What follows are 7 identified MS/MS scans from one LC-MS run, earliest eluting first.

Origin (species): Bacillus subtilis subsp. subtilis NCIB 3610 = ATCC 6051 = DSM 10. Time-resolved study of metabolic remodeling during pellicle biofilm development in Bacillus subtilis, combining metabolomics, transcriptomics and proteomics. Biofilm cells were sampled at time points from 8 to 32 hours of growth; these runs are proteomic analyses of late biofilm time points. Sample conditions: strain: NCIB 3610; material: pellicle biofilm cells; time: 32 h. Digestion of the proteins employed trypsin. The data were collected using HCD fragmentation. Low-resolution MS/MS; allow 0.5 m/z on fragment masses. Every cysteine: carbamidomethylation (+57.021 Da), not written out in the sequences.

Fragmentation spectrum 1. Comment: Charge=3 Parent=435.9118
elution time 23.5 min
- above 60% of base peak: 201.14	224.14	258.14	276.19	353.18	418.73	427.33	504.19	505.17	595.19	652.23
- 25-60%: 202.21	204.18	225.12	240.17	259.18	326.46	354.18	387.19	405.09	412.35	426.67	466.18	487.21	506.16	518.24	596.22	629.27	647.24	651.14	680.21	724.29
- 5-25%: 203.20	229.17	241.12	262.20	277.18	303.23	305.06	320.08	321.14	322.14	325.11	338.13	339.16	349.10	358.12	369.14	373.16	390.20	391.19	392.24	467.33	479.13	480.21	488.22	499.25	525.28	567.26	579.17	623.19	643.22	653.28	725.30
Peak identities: {"y(2)": 204.18, "y(4)": 392.24, "b(4)": 412.35, "y(5)": 479.13, "y(11) 2+": 504.19, "b(5)": 525.28, "y(7)": 623.19, "y(8)": 680.21}
Candidates: {"KAVIITGGSSGMGK": "probable, 90%"}
Explained intensity: 11% | Bond coverage: 8 of 13 | From protein: Probable 2,4-dienoyl-CoA reductase [(2E)-enoyl-CoA-producing] (fadH, O34717)

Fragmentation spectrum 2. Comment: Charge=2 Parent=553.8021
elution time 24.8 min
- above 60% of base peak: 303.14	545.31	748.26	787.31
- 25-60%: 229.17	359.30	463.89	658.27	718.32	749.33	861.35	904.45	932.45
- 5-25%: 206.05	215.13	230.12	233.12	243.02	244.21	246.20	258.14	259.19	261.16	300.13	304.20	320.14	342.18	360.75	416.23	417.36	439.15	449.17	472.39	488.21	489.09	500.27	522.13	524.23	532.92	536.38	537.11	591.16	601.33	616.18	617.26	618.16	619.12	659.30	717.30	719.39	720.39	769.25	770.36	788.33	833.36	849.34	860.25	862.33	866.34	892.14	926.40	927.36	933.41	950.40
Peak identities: {"y(2)": 246.20, "b(2)-NH3": 303.14, "b(2)": 320.14, "y(3)-NH3": 342.18, "y(3)": 359.30, "b(3)": 449.17, "y(8) 2+": 472.39, "y(4)": 488.21, "y(5)": 601.33, "y(6)": 658.27, "y(6) isotope": 659.30, "b(6)": 748.26, "b(6) isotope": 749.33, "y(7)": 787.31, "y(7) isotope": 788.33, "b(7)": 861.35, "b(7) isotope": 862.33, "y(8)-NH3": 926.40, "y(8)-NH3 isotope": 927.36, "b(8)": 932.45, "b(8) isotope": 933.41}
Candidates: {"YREGLEIAR": "confident, 99%"}
Explained intensity: 48% | Bond coverage: 8 of 8 | From protein: Response regulator aspartate phosphatase A (rapA, Q00828)

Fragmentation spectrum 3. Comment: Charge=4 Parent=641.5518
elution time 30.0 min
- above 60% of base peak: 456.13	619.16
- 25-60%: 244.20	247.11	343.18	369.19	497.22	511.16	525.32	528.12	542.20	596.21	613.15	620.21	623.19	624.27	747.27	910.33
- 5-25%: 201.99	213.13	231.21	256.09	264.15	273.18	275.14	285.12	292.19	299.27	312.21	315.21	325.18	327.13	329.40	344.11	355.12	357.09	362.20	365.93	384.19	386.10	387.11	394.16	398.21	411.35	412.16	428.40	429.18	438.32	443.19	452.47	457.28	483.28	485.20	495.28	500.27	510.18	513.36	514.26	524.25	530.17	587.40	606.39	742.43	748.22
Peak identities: {"y(2)": 312.21, "y(3)": 369.19, "y(4)": 456.13, "y(4) isotope": 457.28, "y(5)": 619.16, "y(5) isotope": 620.21, "y(12) 2+": 742.43, "y(6)": 747.27, "y(6) isotope": 748.22, "y(7)": 910.33}
Candidates: {"QYSANSTEAKPVFTEYQYSGHR": "probable, 90%"}
Explained intensity: 25% | Bond coverage: 7 of 21 | From protein: tRNA nuclease WapA (wapA, Q07833)

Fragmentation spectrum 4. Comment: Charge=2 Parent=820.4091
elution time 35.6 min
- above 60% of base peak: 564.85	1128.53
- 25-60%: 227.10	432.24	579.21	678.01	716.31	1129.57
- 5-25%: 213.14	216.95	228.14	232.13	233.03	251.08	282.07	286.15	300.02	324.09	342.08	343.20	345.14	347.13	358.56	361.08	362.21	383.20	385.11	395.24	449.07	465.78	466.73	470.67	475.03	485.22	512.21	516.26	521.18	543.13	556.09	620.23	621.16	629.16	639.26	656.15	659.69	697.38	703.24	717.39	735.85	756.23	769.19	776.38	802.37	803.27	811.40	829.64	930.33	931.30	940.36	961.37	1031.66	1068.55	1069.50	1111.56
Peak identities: {"y(2)": 232.13, "b(3)": 286.15, "y(3)": 361.08, "b(4)": 383.20, "y(4)": 432.24, "y(8) 2+": 465.78, "b(5)": 512.21, "y(9) 2+": 516.26, "y(10) 2+": 564.85, "y(5)": 579.21, "y(12) 2+": 678.01, "y(6)": 716.31, "y(6) isotope": 717.39, "y(13) 2+": 735.85, "y(8)": 930.33, "y(8) isotope": 931.30, "y(9)": 1031.66, "y(10)-NH3": 1111.56, "y(10)": 1128.53, "y(10) isotope": 1129.57}
Candidates: {"GIDPEPTTIHFAEGR": "confident, 99%"}
Explained intensity: 55% | Bond coverage: 11 of 14 | From protein: Uncharacterized protein YdjN (ydjN, O34353)

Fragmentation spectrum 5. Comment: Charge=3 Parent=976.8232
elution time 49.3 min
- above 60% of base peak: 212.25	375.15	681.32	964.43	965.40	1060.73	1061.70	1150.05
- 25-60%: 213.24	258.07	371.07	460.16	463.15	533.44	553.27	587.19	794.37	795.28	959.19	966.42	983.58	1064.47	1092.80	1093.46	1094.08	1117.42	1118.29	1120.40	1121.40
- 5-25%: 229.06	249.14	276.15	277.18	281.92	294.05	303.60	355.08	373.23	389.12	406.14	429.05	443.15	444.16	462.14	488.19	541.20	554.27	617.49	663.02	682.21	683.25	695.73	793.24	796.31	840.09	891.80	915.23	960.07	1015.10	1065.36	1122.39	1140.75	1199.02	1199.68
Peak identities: {"b(3)": 258.07, "b(4)": 355.08, "y(3)-NH3": 389.12, "y(3)": 406.14, "y(4)": 553.27, "y(5)": 681.32, "y(5) isotope": 682.21, "y(6)": 794.37, "y(8)": 964.43, "y(18) 2+": 1064.47, "y(19) 2+": 1092.80, "y(10)": 1120.40, "y(10) isotope": 1121.40}
Candidates: {"VASPNYIGVRDPQYM(+15.99)TGVGLIQFACR": "probable, 90%"}
Explained intensity: 26% | Bond coverage: 10 of 25 | From protein: Cell division protein FtsA (ftsA, P28264)

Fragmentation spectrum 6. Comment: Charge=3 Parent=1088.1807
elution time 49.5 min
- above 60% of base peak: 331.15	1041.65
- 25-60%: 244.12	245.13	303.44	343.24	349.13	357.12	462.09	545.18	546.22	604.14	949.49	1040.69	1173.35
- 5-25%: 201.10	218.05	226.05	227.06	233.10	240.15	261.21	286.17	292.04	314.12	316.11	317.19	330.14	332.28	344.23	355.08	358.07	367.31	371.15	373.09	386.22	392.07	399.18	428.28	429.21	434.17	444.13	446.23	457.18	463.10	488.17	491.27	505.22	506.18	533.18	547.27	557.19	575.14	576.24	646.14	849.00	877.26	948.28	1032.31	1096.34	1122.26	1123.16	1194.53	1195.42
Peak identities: {"y(2)-NH3": 286.17, "b(3)": 331.15, "b(4)-H2O": 444.13, "b(4)": 462.09, "b(5)-H2O": 557.19, "b(5)": 575.14, "b(6)": 646.14, "y(7)": 877.26, "y(8)": 948.28, "y(18) 2+": 1040.69, "y(19) 2+": 1122.26, "y(10)": 1194.53}
Candidates: {"IGCMIAATTTYPMTSKPEDVFAAMENERK": "probable, 90%"}
Explained intensity: 23% | Bond coverage: 9 of 28 | From protein: Aryl-phospho-beta-D-glucosidase BglH (bglH, P40740)

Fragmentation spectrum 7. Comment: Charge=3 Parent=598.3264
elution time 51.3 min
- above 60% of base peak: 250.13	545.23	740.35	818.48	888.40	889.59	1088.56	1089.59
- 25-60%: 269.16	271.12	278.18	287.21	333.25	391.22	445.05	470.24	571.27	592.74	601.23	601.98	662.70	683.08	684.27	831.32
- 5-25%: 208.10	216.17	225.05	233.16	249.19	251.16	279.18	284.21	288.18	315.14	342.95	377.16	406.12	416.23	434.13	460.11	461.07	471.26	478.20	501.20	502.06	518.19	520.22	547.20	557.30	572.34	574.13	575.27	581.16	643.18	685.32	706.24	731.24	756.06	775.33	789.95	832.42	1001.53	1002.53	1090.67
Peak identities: {"b(3)": 216.17, "b(4)": 315.14, "y(3)": 333.25, "y(6) 2+": 342.95, "y(7) 2+": 416.23, "y(8) 2+": 445.05, "y(4)": 470.24, "y(4) isotope": 471.26, "y(9) 2+": 501.20, "y(10) 2+": 545.23, "y(5)": 571.27, "y(5) isotope": 572.34, "b(6)-H2O": 574.13, "y(11) 2+": 601.23, "b(13) 2+": 662.70, "y(12) 2+": 683.08, "y(6)": 684.27, "y(6) isotope": 685.32, "y(13) 2+": 740.35, "y(7)": 831.32, "y(8)": 888.40, "y(9)": 1001.53, "y(10)": 1088.56}
Candidates: {"GTGVNYISLGFLTHSVK": "confident, 99%"}
Explained intensity: 42% | Bond coverage: 12 of 16 | From protein: Probable nicotinate-nucleotide pyrophosphorylase [carboxylating] (nadC, P39666)